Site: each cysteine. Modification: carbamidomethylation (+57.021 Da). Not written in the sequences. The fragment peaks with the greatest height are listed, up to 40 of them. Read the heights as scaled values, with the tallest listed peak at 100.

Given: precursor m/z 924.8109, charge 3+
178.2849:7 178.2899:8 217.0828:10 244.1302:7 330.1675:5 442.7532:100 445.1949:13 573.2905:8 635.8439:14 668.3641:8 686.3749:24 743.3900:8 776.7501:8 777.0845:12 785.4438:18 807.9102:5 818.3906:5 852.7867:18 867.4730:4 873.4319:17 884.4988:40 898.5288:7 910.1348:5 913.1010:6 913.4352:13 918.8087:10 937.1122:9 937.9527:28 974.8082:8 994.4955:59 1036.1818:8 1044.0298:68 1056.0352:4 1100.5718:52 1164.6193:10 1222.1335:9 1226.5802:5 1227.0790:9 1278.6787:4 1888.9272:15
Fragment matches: 884.4988 [y7], 442.7532 [y7^2+], 635.8439 [y11^2+], 743.3900 [y13^2+ +TN], 807.9102 [y14^2+ +E], 873.4319 [y15^2+ +M], 937.9527 [y16^2+ +E], 994.4955 [y17^2+ +I], 1044.0298 [y18^2+ +V], 1100.5718 [y19^2+ +L], 1164.6193 [y20^2+ +K], 1222.1335 [y21^2+ +D], 1278.6787 [y22^2+ +L], 852.7867 [y22^3+], 217.0828 [b2 +TD], 330.1675 [b3 +L], 445.1949 [b4 +D], 573.2905 [b5 +K], 686.3749 [b6 +L], 785.4438 [b7 +V], 898.5288 [b8 +I], 1888.9272 [b17], 867.4730 [y7-17], 668.3641 [b6-18], 918.8087 [p-18^3+], 244.1302 [internal-DK]
ID: TDLDKLVIEMETNGTIDPE[+14.0157]EAIRR (outside chance); alternatively TDLDKLVIEMETNGTIDPEE[+14.0157]AIRR (outside chance); alternatively TDLDKLVIEMETNGTIDPEEAIR[+14.0157]R (outside chance)
Protein: DNA-directed RNA polymerase subunit alpha (rpoA, P0A7Z6); Residues: 196-219

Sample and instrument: Sample from Escherichia coli. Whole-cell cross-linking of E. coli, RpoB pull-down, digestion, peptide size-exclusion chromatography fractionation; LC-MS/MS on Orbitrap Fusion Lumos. Conditions of this sample: fraction: peptide SEC fraction 7. Protein digestion was performed with trypsin. Instrument used: Orbitrap Fusion Lumos. Fragmentation used: HCD.